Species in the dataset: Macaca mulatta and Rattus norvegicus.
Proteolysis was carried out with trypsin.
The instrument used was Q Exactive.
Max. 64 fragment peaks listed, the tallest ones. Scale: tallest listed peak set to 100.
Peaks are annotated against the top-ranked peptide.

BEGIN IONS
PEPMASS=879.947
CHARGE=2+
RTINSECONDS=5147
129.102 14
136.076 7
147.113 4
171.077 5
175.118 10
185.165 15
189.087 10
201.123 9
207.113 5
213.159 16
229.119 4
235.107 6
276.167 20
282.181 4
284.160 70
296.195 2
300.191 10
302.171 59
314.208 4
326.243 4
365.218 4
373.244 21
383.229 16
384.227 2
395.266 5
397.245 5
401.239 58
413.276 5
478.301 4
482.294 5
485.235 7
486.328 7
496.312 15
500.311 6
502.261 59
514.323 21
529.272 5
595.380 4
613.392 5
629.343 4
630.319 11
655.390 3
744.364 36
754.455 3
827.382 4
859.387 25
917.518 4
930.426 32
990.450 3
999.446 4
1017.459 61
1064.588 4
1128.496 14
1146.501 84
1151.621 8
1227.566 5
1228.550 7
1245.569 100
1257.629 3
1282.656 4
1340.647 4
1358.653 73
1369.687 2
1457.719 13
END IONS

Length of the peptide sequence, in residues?
It contains 16 residues.

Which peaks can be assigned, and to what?
175.118 y1 +R, 276.167 y2 +T, 502.261 y4 +PE, 630.319 y5 +Q, 744.364 y6 +N, 859.387 y7 +D, 930.426 y8 +A, 1017.459 y9 +S, 1146.501 y10 +E, 1245.569 y11 +V, 1358.653 y12 +I, 1457.719 y13 +V, 189.087 b2 +TS, 302.171 b3 +L, 401.239 b4 +V, 514.323 b5 +I, 613.392 b6 +V, 1257.629 b12, 485.235 y4-NH3, 999.446 y9-H2O, 1128.496 y10-H2O, 1227.566 y11-H2O, 1228.550 y11-NH3, 1340.647 y12-H2O, 171.077 b2-H2O, 284.160 b3-H2O, 383.229 b4-H2O, 496.312 b5-H2O, 595.380 b6-H2O, 373.244 a4, 486.328 a5, 185.165 int(LV-CO), 201.123 int(SL), 213.159 int(LV), 229.119 int(VE), 282.181 int(SLV-H2O), 300.191 int(SLV), 326.243 int(LVI), 413.276 int(SLVI)

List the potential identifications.
TSLVIVESADNQPETR (near certain)

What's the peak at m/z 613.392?
m/z 613.392 represents b6, namely the first 6 residues (TSLVIV), charge 1+.

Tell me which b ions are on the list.
b2, b3, b4, b5, b6 and b12.

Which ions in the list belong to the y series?
y1, y2, y4, y5, y6, y7, y8, y9, y10, y11, y12 and y13.

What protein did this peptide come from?
Ankyrin 2 (ANK2, F7H4E8, Macaca mulatta), residues 3840 to 3855 (other genes whose proteins hold it: 1).